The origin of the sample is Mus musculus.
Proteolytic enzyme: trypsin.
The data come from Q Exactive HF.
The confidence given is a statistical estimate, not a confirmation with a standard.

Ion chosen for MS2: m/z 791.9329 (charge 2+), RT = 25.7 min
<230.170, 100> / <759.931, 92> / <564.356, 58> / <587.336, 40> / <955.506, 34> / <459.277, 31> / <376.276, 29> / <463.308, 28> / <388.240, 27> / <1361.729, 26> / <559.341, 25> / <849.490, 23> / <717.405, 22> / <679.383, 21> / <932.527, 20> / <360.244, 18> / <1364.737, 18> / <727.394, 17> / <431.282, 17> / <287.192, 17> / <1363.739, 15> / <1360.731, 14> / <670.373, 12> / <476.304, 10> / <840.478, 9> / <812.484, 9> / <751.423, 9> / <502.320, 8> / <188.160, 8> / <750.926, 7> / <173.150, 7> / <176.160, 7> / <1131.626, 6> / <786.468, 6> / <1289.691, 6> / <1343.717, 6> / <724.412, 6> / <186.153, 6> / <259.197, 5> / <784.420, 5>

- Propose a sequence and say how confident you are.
  (tmt)-GTAQM(ox)GIDTSK(tmt)
Assignment confidence: 99%
Could also be: -

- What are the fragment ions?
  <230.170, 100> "whole tag" / <759.931, 92> "prec-CH4SO++" / <564.356, 58> "y3" / <587.336, 40> "b4" / <955.506, 34> "b8-CH4SO" / <459.277, 31> "b3" / <376.276, 29> "y1" / <463.308, 28> "y2" / <388.240, 27> "b2" / <1361.729, 26> "?" / <559.341, 25> "a4" / <849.490, 23> "y6" / <717.405, 22> "?" / <679.383, 21> "y4" / <932.527, 20> "y7-CH4SO" / <360.244, 18> "a2" / <1364.737, 18> "?" / <727.394, 17> "b6-CH4SO" / <431.282, 17> "a3" / <287.192, 17> "b1" / <1363.739, 15> "?" / <1360.731, 14> "?" / <670.373, 12> "b5-CH4SO" / <476.304, 10> "?" / <840.478, 9> "b7-CH4SO" / <812.484, 9> "?" / <751.423, 9> "?" / <502.320, 8> "?" / <188.160, 8> "?" / <750.926, 7> "?" / <173.150, 7> "?" / <176.160, 7> "?" / <1131.626, 6> "y9-CH4SO" / <786.468, 6> "?" / <1289.691, 6> "?" / <1343.717, 6> "?" / <724.412, 6> "?" / <186.153, 6> "?" / <259.197, 5> "a1" / <784.420, 5> "?"

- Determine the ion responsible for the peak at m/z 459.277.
  m/z 459.277 is labelled b3, which refers to the first 3 residues (GTA), charge 1+.

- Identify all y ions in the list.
  y1, y2, y3, y4 and y6.

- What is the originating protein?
  Perilipin-4 (Plin4, O88492), residues 279 to 289.